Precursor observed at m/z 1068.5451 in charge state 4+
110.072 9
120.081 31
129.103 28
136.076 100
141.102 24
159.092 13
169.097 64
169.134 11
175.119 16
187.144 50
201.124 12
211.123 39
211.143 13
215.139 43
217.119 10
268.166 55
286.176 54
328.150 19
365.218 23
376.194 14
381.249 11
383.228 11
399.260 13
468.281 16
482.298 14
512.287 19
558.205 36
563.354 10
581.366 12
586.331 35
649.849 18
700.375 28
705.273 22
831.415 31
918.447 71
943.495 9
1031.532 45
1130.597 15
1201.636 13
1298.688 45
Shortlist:
1) TIALTVEPCIKEQGCDLEAKPVSVVEGYPAVLSMNPLSNR: 0.90
Mods: none
Monoisotopic mass: 4270.1688 Da
Matched intensity: 71%
Bond coverage: 13 of 39
Assignments: 136.076 = Imm-Y, 141.102 = int PA-CO, 169.097 = int PA, 175.119 = y1, 187.144 = a2, 201.124 = int TV, 211.143 = int PL, 215.139 = b2, 268.166 = b3-H2O, 286.176 = b3, 376.194 = y3, 381.249 = b4-H2O, 383.228 = int PVSV, 399.260 = b4, 468.281 = int PAVLS, 482.298 = b5-H2O, 581.366 = b6-H2O, 586.331 = y5, 649.849 = b12^2, 700.375 = y6, 831.415 = y7, 918.447 = y8, 1031.532 = y9, 1130.597 = y10, 1201.636 = y11

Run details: Species sampled: Macrostomum lignano. The sample was digested using trypsin. Recorded with HCD fragmentation (instrument: Q Exactive).